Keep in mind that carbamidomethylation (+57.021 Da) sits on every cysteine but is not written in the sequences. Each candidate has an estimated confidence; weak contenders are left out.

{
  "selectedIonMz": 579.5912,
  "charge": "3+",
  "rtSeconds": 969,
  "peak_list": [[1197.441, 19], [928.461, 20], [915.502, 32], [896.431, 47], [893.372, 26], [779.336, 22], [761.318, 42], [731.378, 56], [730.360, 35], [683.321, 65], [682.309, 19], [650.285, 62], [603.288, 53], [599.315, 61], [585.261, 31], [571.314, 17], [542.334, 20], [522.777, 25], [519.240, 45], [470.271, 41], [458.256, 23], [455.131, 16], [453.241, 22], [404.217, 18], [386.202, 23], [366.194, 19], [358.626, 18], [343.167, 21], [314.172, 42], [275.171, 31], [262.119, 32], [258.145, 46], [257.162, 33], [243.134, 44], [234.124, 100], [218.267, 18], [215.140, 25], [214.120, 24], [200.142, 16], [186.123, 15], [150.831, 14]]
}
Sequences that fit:
1. KQNVEMNDQMDEQK	almost certain
Precursor mass error: +0.7 ppm
Share of listed intensity explained: 36%
Cleavages seen: 9 of 13
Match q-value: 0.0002
Stretches of unproven order: K1-Q2, N3-V4, D8-Q9, Q13-K14
Interpreted peaks: 257.162 b2, 258.145 y2-NH3, 275.171 y2, 386.202 y3-H2O, 404.217 y3, 453.241 b4-NH3, 470.271 b4, 519.240 y4, 599.315 b5, 650.285 y5, 730.360 b6, 761.318 y6-NH3, 893.372 y7
Looks chimeric with: LEALKENGGAR (2+), giving 243.134 b2, 314.172 b3, 603.288 y6, 731.378 y7, 915.502 y9

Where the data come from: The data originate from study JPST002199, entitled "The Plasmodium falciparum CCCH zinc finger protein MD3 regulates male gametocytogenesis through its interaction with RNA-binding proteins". Sample conditions: organism: Plasmodium falciparum. Cleaved with trypsin. Peptides were fragmented with HCD.